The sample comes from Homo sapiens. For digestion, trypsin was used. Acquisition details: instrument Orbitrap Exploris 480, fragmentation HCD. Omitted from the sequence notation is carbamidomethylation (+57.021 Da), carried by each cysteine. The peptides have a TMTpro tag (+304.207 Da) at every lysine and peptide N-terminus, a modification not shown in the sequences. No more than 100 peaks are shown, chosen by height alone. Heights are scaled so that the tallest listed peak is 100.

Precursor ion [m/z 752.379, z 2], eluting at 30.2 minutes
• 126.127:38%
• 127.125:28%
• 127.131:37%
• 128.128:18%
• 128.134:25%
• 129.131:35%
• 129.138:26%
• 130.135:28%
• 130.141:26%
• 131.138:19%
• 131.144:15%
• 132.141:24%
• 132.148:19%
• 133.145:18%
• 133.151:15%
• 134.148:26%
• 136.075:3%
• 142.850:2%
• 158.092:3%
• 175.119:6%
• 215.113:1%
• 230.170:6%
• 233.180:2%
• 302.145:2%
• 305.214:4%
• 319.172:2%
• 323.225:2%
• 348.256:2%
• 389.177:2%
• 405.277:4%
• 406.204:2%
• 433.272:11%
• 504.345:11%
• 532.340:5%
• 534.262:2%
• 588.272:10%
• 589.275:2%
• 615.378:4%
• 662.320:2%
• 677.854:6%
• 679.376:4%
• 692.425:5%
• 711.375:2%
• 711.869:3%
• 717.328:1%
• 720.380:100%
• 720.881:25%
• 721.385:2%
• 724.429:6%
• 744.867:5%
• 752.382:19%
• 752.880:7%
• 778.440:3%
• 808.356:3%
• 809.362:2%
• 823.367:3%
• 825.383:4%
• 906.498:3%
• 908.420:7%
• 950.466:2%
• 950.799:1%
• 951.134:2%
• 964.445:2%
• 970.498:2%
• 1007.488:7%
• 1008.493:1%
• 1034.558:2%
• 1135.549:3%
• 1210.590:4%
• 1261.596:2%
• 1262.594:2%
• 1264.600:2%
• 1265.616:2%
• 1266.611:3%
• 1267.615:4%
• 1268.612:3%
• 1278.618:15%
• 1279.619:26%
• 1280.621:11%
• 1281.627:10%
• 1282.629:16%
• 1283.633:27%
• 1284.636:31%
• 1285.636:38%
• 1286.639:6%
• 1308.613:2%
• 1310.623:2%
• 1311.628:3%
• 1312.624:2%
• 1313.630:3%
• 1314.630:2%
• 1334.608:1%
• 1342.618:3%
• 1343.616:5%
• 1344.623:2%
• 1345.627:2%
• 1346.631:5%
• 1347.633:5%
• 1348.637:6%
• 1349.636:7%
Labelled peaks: 175.119 = y1; 319.172 = y3; 406.204 = y4; 534.262 = y5; 662.320 = y6; 825.383 = y7; 433.272 = b1; 532.340 = b2; 679.376 = b3; 970.498 = b5; 158.092 = y1-NH3; 215.113 = y2-NH3; 302.145 = y3-NH3; 389.177 = y4-NH3; 808.356 = y7-NH3; 908.420 = y8-CH4SO; 1007.488 = y9-CH4SO; 615.378 = b3-CH4SO; 778.440 = b4-CH4SO; 906.498 = b5-CH4SO; 1034.558 = b6-CH4SO; 1311.628 = b9-H2O; 405.277 = a1; 504.345 = a2; 720.380 = precursor-CH4SO++; 752.382 = precursor++; 136.075 = immonium Y; 305.214 = whole tag; 126.127 = reporter; 127.125 = reporter; 127.131 = reporter; 128.128 = reporter; 128.134 = reporter; 129.131 = reporter; 129.138 = reporter; 130.135 = reporter; 130.141 = reporter; 131.138 = reporter; 131.144 = reporter; 132.141 = reporter; 132.148 = reporter; 133.145 = reporter; 133.151 = reporter; 134.148 = reporter; 720.881 = precursor-CH4SO++ isotope; 721.385 = precursor-CH4SO++ 2nd isotope; 752.880 = precursor++ isotope; 809.362 = y7-NH3 isotope; 1008.493 = y9-CH4SO isotope; 1312.624 = b9-H2O isotope; 1313.630 = b9-H2O 2nd isotope; 1314.630 = b9-H2O 3rd isotope
Sequences that fit:
1) QVM[+15.9949]YQQSSGR (prob. 0.90)
Mods: oxidation on M3 | Formula: C56[13C]7H103N17[15N]2O21S | Calculated mass: 1502.7472 Da | Matched intensity: 68% | Backbone bonds with an ion: 8 of 9 | Precursor neutral mass: 1502.743 Da | Stretches of unproven order: S8-G9